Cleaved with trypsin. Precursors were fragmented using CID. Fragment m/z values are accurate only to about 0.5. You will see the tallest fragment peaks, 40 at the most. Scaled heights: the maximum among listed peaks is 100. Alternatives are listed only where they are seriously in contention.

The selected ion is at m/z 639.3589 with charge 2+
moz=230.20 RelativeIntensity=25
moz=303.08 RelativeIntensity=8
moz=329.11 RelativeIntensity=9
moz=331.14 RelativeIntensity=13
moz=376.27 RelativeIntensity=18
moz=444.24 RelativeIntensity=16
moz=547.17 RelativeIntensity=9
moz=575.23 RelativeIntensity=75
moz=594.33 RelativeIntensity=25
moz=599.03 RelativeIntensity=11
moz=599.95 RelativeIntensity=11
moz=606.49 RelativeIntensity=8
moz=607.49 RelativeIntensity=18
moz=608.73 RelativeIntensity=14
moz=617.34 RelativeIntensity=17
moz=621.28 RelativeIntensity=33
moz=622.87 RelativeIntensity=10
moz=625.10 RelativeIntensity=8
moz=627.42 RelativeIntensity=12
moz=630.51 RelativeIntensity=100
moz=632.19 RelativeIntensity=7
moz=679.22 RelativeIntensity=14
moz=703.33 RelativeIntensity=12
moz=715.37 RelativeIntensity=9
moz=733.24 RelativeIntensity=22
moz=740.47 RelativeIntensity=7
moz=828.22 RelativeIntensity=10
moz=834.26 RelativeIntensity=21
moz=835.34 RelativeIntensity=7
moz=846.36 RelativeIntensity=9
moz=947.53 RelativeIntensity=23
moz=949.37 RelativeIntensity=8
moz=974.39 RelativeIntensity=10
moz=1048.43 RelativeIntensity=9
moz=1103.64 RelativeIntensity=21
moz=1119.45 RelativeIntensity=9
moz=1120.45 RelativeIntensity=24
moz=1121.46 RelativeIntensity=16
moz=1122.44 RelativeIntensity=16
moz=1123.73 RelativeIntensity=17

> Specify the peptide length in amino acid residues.
9 residues in total.

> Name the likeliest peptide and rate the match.
1) [TMT6plex]-TIMASIQER, probability 99%

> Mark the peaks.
{"630.51": "prec-18(2+)", "575.23": "b3", "947.53": "y8", "733.24": "b5", "834.26": "y7", "1103.64": "b8", "444.24": "b2", "331.14": "b1", "703.33": "y6", "974.39": "b7", "846.36": "b6", "715.37": "b5-18", "547.17": "a3", "303.08": "a1", "632.19": "y5", "835.34": "y7 M+1"}